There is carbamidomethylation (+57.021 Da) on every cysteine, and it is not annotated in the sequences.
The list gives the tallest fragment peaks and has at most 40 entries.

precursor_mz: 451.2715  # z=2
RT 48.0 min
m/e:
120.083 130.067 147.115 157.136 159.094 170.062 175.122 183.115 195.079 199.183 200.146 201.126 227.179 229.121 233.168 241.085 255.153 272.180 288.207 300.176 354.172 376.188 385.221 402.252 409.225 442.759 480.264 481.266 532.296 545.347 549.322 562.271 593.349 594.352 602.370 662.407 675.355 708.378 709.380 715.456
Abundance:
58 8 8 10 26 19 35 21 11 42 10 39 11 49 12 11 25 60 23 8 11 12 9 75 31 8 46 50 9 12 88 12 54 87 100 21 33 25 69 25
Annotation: [(175.12, "y1"), (545.35, "y5"), (602.37, "y6"), (715.46, "y7"), (300.18, "b2"), (272.18, "a2"), (442.76, "prec-NH3++"), (159.09, "imm(W)")]
Interpretation: WIGSALVR
Probability: 99%
Elemental formula: C42H68N12O10
Share of listed intensity explained: 22%
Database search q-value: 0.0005
Protein match: ATP-dependent helicase/nuclease subunit A (addA, A0A7Z8G4J8)
Protein positions: 942-949
Order not shown by the fragments: S4-V7

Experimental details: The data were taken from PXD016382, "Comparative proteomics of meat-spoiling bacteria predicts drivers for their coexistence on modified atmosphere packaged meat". Conditions of this sample: material: bacterial cells; medium: meat simulation medium; time: exponential growth phase. Digested with trypsin. Instrument: Q Exactive HF-X (fragmentation by HCD).